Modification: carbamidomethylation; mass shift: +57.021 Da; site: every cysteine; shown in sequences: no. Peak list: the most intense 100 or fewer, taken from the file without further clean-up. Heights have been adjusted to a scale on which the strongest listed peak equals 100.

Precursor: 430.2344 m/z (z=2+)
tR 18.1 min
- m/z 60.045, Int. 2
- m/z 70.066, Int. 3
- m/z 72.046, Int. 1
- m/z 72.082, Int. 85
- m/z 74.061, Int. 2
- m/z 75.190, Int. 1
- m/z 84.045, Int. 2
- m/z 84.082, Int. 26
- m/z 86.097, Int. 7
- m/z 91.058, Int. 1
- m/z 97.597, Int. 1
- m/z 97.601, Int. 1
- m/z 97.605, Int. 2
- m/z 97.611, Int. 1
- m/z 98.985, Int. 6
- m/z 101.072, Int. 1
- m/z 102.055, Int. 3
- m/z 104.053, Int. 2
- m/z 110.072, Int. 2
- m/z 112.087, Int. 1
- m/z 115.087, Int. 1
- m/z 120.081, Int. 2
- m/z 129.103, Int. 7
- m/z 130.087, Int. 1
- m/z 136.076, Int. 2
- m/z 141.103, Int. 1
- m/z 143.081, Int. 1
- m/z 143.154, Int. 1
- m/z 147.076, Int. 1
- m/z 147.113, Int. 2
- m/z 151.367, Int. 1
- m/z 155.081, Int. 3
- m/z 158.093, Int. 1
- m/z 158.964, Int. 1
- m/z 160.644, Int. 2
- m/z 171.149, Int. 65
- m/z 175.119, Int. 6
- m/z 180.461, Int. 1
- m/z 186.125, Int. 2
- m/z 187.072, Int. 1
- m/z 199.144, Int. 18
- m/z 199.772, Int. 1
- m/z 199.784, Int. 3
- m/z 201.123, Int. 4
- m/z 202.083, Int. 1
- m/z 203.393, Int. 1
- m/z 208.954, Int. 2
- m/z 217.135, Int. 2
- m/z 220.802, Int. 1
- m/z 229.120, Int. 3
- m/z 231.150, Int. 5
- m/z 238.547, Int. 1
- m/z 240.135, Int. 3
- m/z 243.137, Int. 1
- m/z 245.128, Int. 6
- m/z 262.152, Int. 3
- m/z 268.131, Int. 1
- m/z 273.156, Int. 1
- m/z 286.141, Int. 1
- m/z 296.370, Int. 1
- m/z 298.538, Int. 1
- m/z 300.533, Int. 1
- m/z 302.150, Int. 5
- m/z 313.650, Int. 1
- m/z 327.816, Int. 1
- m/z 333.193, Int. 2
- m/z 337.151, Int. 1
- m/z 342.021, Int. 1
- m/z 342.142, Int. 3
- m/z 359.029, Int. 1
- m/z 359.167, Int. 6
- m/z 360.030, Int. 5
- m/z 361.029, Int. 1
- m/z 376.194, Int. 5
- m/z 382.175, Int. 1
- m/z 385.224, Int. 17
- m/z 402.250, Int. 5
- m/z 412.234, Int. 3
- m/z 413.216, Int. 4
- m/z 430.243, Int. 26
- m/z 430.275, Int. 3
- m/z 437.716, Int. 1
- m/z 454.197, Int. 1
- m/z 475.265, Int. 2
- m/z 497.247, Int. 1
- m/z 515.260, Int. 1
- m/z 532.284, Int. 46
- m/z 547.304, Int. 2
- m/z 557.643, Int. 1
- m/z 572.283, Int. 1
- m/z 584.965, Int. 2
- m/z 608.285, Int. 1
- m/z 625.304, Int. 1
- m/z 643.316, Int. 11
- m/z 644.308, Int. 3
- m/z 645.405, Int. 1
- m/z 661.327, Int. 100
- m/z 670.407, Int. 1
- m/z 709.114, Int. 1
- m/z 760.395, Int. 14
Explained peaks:
- y1, 175.119
- y2, 262.152
- y3, 376.194
- y4, 475.265
- y5, 532.284
- y6, 661.327
- y7, 760.395
- b2, 199.144
- y1-NH3, 158.093
- y3-NH3, 359.167
- y5-NH3, 515.260
- y6-H2O, 643.316
- a2, 171.149
- internal EG, 187.072
- internal VE-CO, 201.123
- internal NS, 202.083
- internal VE, 229.120
- internal VEG-H2O, 268.131
- internal VEG, 286.141
- immonium S, 60.045
- immonium V, 72.082
- immonium E-H2O, 84.045
- immonium E, 102.055
- immonium R-NH3, 112.087
Sequences that fit:
#1 VVEGVNSR [near certain]
Mods: none; Elemental formula: C35H62N12O13; Monoisotopic mass: 858.4559 Da; Error: -2.0 ppm; Matched intensity: 66%; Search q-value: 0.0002; Neutral mass: 858.454 Da; Order taken from the database: none

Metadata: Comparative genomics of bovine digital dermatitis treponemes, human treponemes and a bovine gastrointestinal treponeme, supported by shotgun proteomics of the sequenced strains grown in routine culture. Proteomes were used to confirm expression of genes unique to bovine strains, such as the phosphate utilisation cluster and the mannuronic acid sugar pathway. Recorded for this sample: organism: Treponema phagedenis; material: cell pellet. The digest was prepared with trypsin. The instrument in this experiment was Q Exactive.